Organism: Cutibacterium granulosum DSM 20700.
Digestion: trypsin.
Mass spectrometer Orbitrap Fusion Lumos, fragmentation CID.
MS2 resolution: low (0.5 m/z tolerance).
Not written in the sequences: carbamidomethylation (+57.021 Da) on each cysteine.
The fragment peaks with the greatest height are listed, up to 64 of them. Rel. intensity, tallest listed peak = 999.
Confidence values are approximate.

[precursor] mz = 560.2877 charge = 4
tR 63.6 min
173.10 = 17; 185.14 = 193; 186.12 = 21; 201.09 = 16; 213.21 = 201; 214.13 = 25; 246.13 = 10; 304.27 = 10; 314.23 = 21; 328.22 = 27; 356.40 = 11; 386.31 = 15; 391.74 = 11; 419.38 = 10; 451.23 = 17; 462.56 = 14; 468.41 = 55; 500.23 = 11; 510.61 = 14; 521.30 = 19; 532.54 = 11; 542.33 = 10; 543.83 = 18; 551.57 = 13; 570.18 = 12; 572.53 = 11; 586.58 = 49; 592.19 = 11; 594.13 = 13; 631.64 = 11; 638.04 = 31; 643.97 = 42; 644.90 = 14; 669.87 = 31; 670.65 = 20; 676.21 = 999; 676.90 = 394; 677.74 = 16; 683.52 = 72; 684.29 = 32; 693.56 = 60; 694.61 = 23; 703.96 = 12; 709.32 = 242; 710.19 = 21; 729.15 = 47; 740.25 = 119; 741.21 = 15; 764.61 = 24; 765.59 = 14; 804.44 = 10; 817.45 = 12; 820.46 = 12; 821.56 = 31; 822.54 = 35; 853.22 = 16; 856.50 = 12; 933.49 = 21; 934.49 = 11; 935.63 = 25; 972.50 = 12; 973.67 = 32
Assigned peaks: y10++ (586.58), y11++ (643.97), y12++ (693.56), y13++ (729.15), y14++ (764.61), y18+++ (676.21), y19+++ (709.32), b2 (213.21), b3 (328.22), b13++ (669.87), a2 (185.14)
Call: IVDMN[Deamidated]HAAVDASLEHLFQVK - 85%
Molecular formula: C99H156N26O31S; Neutral mass: 2237.122 Da; Residues whose order the peaks leave open: M4-H6, A11-L13, E14-K20